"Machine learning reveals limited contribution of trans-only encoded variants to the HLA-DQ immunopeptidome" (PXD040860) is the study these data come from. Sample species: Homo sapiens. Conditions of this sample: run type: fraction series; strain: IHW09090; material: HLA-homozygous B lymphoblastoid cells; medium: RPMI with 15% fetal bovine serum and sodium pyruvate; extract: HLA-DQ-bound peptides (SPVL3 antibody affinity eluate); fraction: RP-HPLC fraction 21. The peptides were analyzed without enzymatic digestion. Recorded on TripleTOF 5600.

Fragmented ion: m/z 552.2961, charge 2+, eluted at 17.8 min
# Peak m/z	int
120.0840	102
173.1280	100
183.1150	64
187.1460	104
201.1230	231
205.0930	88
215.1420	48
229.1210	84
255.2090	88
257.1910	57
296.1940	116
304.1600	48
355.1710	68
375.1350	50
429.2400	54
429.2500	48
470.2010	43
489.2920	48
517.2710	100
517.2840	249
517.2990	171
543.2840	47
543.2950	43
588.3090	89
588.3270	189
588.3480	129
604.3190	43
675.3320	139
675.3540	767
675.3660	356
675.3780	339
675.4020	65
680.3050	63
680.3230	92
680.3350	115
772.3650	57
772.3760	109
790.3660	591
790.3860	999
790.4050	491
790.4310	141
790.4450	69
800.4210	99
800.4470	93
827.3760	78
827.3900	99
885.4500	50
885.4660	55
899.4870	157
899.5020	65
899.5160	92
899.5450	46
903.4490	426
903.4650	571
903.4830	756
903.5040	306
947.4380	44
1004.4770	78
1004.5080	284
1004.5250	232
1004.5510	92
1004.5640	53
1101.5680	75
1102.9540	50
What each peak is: 173.13: a2; 183.12: b2-H2O; 201.12: b2; 296.19: b3-H2O; 304.16: y2; 429.24: b4; 517.28: y4; 543.30: precursor-H2O++; 588.33: y5; 675.35: y6; 772.38: y7-H2O; 790.39: y7; 800.42: b8; 885.45: y8-H2O; 899.49: b9; 903.47: y8; 1004.51: y9
Ranking:
- VTLDSAGRVW - secure, 99%
Mods: none | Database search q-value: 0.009